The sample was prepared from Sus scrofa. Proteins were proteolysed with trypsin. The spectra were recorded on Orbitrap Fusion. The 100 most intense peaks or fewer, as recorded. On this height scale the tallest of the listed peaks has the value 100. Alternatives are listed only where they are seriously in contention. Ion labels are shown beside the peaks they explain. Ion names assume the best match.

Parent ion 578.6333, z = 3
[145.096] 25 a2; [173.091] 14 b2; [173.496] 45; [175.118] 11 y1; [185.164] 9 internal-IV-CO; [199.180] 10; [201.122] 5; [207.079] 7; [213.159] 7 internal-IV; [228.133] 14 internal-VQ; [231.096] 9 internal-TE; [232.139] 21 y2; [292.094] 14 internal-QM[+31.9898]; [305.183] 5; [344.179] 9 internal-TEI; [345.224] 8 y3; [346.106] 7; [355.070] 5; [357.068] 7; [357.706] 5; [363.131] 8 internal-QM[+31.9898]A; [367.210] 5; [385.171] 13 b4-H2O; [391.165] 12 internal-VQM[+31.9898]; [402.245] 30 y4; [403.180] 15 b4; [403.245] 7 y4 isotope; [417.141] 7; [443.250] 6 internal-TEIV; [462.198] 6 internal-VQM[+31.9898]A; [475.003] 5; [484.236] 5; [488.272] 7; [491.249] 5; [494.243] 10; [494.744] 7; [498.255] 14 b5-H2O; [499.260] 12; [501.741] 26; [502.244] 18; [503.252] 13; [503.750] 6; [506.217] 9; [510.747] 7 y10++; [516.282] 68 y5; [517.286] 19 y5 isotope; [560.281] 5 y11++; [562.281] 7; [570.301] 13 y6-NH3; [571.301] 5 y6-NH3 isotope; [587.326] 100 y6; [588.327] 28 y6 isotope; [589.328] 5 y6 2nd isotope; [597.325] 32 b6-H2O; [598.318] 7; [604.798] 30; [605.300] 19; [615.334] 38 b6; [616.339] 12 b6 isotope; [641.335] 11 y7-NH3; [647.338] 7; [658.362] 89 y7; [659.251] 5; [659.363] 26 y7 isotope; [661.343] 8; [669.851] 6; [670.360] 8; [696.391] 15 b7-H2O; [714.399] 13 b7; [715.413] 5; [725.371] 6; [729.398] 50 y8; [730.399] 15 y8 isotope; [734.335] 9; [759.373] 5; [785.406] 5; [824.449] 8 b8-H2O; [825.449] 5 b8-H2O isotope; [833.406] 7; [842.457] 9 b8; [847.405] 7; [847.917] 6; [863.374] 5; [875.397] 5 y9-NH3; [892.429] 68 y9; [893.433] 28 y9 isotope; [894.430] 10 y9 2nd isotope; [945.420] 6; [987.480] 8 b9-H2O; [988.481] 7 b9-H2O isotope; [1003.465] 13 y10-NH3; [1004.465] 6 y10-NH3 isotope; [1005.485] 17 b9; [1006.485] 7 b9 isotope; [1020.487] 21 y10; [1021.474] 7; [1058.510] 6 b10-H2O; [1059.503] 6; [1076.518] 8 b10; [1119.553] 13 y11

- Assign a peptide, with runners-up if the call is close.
  TATEIVVQM[+31.9898]AAANGIGR, 90%

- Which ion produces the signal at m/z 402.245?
  The ion at m/z 402.245 is y4, corresponding to the last 4 residues (GIGR), charge 1+.

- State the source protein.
  Phosphoglucomutase 5 (A0A8D1KPQ3), residues 74 to 90; the same sequence is also encoded elsewhere (other genes: 9).

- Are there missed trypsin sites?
  It has none.

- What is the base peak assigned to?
  Identity of m/z 587.326: y6 - the last 6 residues (ANGIGR), charge 1+.